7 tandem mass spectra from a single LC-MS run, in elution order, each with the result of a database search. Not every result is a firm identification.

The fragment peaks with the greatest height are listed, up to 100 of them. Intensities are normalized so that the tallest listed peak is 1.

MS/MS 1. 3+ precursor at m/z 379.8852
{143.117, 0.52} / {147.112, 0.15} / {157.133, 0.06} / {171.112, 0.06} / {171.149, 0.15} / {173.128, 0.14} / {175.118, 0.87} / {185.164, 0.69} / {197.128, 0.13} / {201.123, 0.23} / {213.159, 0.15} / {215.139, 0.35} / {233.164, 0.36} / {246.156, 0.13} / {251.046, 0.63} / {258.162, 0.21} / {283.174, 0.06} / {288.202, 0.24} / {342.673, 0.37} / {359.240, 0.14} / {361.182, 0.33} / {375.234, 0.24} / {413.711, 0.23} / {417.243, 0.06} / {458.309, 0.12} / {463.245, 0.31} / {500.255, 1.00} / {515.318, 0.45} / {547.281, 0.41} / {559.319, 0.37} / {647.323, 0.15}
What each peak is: 175.118 y1, 288.202 y2, 375.234 y3, 547.281 y5, 342.673 y6++, 413.711 y8++, 463.245 y9++, 213.159 b2, 185.164 a2
Sequence: VLVAAHGN[+0.9840]SLR [high, 95%]
Chemical formula: C49H84N16O15
Share of listed intensity explained: 38%

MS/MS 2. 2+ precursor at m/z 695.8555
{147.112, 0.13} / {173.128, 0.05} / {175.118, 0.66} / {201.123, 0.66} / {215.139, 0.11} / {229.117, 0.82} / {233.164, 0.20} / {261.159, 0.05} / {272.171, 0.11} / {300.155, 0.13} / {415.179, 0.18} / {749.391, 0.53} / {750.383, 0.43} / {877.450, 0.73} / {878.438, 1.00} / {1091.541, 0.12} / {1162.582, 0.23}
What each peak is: 175.118 y1, 749.391 y6, 877.450 y8, 1091.541 y10, 1162.582 y11, 229.117 b2, 300.155 b3, 415.179 b4, 201.123 a2
Sequence: VEAN[+0.9840]VGAPQVSYR [very high, 98%]
Chemical formula: C60H95N17O21
Share of listed intensity explained: 66%

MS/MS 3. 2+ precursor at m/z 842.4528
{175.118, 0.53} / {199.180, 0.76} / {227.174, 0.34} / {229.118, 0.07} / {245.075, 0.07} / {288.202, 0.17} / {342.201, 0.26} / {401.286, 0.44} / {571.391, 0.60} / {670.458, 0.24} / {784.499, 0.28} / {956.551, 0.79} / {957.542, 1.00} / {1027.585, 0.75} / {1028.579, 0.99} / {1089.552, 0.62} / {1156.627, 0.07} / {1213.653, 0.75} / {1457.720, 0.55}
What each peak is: 175.118 y1, 288.202 y2, 401.286 y3, 571.391 y5, 670.458 y6, 784.499 y7, 956.551 y9, 1027.585 y10, 1156.627 y11, 1213.653 y12, 1457.720 y14, 227.174 b2, 342.201 b3, 199.180 a2, 229.118 int LD, 245.075 int DQ[+0.9840]
Sequence: LLDQ[+0.9840]GQ[+0.9840]AGDNVGILLR [very high, 99%]
Chemical formula: C72H122N20O26
Share of listed intensity explained: 72%

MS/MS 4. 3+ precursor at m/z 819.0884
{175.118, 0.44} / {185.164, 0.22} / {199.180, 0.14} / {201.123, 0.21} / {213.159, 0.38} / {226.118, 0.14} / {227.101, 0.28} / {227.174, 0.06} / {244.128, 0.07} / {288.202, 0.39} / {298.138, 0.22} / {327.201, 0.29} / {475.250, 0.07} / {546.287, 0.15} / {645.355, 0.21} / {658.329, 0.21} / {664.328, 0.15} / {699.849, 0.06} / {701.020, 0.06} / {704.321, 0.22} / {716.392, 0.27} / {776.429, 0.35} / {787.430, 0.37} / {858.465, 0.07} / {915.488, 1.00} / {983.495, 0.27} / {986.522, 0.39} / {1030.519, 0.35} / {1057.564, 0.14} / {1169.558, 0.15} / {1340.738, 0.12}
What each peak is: 475.250 y5, 546.287 y6, 645.355 y7, 716.392 y8, 787.430 y9, 858.465 y10, 986.522 y12, 1057.564 y13, 213.159 b2, 327.201 b3, 915.488 b9, 1030.519 b10, 201.123 y2-NH3, 185.164 a2, 227.101 int PE, 298.138 int PEA
Sequence: VLNPGGTYLDPEAAAAGAAAVAAQ[+0.9840]GAK [high, 85%]
Chemical formula: C107H171N29O37
Share of listed intensity explained: 62%

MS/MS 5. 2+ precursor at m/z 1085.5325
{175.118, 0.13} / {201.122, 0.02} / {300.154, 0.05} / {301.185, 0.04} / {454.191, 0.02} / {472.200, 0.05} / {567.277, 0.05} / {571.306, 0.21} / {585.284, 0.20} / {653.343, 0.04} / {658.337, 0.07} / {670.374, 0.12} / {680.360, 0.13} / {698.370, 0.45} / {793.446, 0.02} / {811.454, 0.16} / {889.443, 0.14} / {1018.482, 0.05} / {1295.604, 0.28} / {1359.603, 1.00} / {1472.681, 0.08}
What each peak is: 301.185 y3, 889.443 y9, 1018.482 y10, 1359.603 y13, 1472.681 y14, 472.200 b5, 585.284 b6, 698.370 b7, 811.454 b8, 1295.604 y13-CH4SO, 454.191 b5-H2O, 567.277 b6-H2O, 680.360 b7-H2O, 793.446 b8-H2O, 670.374 a7, 201.122 int SI, 300.154 int IGE
Sequence: N[+0.9840]GIGELLIPEN[+0.9840]EPGSSIM[+15.9949]PGK [low, 60%]; alternatively N[+0.9840]GIGELIIPEN[+0.9840]EPGSSIM[+15.9949]PGK [very low, 25%]

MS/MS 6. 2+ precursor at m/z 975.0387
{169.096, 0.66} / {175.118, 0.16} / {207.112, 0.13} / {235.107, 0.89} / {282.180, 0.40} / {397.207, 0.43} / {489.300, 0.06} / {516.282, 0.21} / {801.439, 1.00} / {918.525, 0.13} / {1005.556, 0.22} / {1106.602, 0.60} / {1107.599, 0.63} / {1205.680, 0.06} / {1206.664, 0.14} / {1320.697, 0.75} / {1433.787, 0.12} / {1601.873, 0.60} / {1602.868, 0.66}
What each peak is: 489.300 y5, 918.525 y9, 1005.556 y10, 1106.602 y11, 1205.680 y12, 1320.697 y13, 1433.787 y14, 1601.873 y16, 801.439 y16++, 235.107 b2, 516.282 b5, 207.112 a2, 169.096 int PA, 282.180 int AIP, 397.207 int PAIN[+0.9840], 1107.599 y11 isotope, 1602.868 y16 isotope
Sequence: YAIPAIN[+0.9840]VTSSQTLSAALK [high, 90%]
Chemical formula: C87H145N21O29
Share of listed intensity explained: 96%

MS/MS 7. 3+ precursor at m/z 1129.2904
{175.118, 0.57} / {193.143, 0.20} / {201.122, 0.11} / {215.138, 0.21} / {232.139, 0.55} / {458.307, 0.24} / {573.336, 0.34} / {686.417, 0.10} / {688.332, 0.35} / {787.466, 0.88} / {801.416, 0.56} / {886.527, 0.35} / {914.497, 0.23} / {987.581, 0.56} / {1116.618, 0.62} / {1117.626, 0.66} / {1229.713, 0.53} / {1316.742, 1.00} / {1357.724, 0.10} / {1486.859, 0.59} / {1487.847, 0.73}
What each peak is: 175.118 y1, 232.139 y2, 458.307 y4, 573.336 y5, 686.417 y6, 787.466 y7, 886.527 y8, 987.581 y9, 1116.618 y10, 1229.713 y11, 1316.742 y12, 1486.859 y14, 688.332 b7, 801.416 b8, 914.497 b9, 201.122 int LS, 215.138 int LT, 1117.626 y10 isotope
Sequence: AM[+15.9949]LGDIAILTGGQVIAEEVGLSLETVTLDLLGR selected as M+2 [high, 90%]
Chemical formula: C148H255N37O50S
Share of listed intensity explained: 89%

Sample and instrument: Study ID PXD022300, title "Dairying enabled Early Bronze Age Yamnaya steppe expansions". Recorded for this sample: organism: Homo sapiens; material: dental calculus (ancient). Protease for the digest: trypsin. Measured on Q Exactive HF.